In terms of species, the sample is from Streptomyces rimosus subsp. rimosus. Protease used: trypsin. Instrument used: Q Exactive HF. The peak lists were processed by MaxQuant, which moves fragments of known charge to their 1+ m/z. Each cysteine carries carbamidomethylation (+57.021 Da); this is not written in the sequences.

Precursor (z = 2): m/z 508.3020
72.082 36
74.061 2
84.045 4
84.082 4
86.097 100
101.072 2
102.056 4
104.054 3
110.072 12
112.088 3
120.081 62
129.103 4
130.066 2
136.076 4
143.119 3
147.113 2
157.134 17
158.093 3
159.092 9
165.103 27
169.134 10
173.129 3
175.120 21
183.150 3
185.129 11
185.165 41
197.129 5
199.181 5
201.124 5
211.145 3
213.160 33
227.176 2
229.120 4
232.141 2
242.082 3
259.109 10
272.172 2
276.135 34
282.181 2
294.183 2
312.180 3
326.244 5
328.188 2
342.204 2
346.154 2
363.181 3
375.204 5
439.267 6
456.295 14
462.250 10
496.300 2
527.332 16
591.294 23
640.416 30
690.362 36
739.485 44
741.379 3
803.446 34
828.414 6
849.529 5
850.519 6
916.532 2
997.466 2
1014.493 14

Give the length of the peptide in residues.
It contains 9 residues.

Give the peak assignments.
[(175.120, "y1"), (232.141, "y2"), (363.181, "y3"), (462.250, "y4"), (591.294, "y5"), (690.362, "y6"), (803.446, "y7"), (916.532, "y8"), (213.160, "b2"), (326.244, "b3"), (158.093, "y1-NH3"), (346.154, "y3-NH3"), (185.165, "a2"), (199.181, "internal LI-CO"), (201.124, "internal VE-CO"), (227.176, "internal LI"), (229.120, "internal VE"), (328.188, "internal VEV"), (342.204, "internal IVE"), (72.082, "imm. V"), (84.045, "imm. E-H2O"), (86.097, "imm. L/I"), (102.056, "imm. E"), (104.054, "imm. M"), (112.088, "imm. R-NH3")]

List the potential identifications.
VLIVEVMGR
Conf.: 99%
Not ruled out: none found

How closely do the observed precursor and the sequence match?
Computed m/z 508.3021, giving -0.1 ppm error.

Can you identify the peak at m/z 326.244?
The signal at m/z 326.244 corresponds to b3, namely the first 3 residues (VLI), charge 1+.